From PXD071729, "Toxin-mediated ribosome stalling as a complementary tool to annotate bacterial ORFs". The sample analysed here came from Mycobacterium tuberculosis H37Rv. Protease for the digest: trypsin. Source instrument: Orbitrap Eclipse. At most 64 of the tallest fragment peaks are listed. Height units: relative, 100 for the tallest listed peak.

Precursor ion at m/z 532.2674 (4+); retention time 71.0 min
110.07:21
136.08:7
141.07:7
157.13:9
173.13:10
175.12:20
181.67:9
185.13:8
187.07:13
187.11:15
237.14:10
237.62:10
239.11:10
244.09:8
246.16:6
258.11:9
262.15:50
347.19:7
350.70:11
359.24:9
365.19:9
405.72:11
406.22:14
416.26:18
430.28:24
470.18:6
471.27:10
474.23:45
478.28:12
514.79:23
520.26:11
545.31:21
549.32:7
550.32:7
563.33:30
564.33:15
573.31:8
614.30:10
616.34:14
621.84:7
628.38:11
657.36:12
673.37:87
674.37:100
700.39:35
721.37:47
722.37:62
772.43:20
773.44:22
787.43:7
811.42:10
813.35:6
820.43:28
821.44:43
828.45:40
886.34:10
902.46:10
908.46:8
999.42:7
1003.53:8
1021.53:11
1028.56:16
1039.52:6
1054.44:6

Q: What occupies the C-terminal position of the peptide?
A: It is arginine (R).

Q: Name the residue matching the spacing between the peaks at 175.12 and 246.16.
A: A difference of 71.04 is observed; it matches alanine (A), residue mass 71.04.

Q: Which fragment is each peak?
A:
ion	m/z
y1	175.12
y2	246.16
y3	359.24
y4	416.26
y5	563.33
y6	700.39
y6^2+	350.70
y7	828.45
y8^2+	471.27
y9	1028.56
y9^2+	514.79
y10^2+	564.33
y11^2+	621.84
y12^2+	657.36
y16^3+	614.30
b2	185.13
b7	813.35
b9	999.42
y7-17	811.42
y7-17^2+	406.22
a2	157.13
internal ATHC[Carbamidomethyl]	470.18
Imm-H	110.07

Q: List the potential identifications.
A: IATHC[Carbamidomethyl]TEADVSIQHFGLAR 0.99
Likely interfering peptide: HVQLAGDVVGADALAR [z=3] - b2 237.14, b3 365.19, y4 430.28, b4 478.28, y5 545.31, b5 549.32, y6 616.34, y7 673.37, b7 721.37, y8 772.43, b8 820.43